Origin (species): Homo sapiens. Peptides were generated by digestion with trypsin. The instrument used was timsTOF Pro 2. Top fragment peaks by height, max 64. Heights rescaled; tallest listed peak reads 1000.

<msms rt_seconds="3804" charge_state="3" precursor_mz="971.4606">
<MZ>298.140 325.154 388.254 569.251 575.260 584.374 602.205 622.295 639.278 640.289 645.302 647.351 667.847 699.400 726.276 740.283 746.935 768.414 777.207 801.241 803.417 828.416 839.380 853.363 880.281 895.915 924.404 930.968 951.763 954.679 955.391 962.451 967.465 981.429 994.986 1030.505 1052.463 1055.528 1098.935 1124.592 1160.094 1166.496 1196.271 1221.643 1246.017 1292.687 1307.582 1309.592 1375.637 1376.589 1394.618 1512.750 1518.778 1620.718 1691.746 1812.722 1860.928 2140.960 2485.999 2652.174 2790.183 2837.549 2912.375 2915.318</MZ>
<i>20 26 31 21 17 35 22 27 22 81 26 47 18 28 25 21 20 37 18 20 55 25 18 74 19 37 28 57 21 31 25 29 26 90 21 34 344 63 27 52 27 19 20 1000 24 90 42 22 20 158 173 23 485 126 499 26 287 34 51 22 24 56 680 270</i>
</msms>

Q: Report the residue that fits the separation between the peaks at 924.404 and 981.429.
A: For a gap of 57.025, the match is glycine (G), with residue mass 57.021.

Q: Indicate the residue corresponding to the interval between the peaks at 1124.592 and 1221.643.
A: Gap 97.051: proline (P), residue mass 97.053.

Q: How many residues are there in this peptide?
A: It has 29 residues.

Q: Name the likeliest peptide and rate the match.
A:
1. SHVEDGDIAGAPASSPEAPPAEQDPVQLK, 99%

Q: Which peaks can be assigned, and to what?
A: PEA internal 298.14, y3+ 388.25, PASSPE internal 569.25, b12++ 575.26, y5+ 584.37, y6+ 699.40, b7+ 740.28, b8+ 853.36, b9+ 924.40, y18++ 930.97, b10+ 981.43, y21++ 1030.51, b11+ 1052.46, y10+ 1124.59, y11+ 1221.64, y12+ 1292.69, b14+ 1307.58, b15+ 1394.62, y14+ 1518.78, b17+ 1620.72, b18+ 1691.75, y18+ 1860.93, parent+ 2912.38

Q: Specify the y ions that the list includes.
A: y3, y5, y6, y10, y11, y12, y14, y18 and y21.

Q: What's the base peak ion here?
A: m/z: 1221.643 | Ion: y11+ | Description: the last 11 residues (PPAEQDPVQLK), charge 1+

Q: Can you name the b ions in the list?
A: b7, b8, b9, b10, b11, b12, b14, b15, b17 and b18.